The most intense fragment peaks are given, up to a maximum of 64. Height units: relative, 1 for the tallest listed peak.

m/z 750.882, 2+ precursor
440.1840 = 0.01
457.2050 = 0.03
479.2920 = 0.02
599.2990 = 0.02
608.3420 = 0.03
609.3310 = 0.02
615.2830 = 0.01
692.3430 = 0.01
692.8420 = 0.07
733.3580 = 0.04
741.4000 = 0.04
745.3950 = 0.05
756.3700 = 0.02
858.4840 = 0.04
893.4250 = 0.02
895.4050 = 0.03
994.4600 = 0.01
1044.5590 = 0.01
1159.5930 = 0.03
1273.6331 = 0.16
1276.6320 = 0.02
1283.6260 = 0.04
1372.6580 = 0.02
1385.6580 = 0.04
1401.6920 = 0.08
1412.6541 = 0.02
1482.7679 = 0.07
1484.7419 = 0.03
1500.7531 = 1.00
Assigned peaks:
y4 479.29
y5 608.34
y6 745.40
y7 858.48
y8 1044.56
y9 1159.59
y10 1273.63
y11 1401.69
b4 457.21
b6 756.37
b7 893.43
y11-H2O++ 692.34
y11-NH3++ 692.84
b4-NH3 440.18
p 1500.75
Leading candidate: VQNDWLHEGFKK
Confidence: 99%
Calculated monoisotopic mass: 1499.7521 Da
Explained intensity: 81%
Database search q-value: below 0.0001
From protein: Guanylate-binding protein 6 (GBP6, Q6ZN66)
Position in protein: 555-566
Organism: Homo sapiens
Measured neutral mass: 1499.749 Da

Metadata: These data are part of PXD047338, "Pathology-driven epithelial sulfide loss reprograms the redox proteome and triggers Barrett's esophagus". Organism: Homo sapiens. Experimental condition: material: esophageal biopsy. Digestion: trypsin. Recorded on timsTOF Pro 2.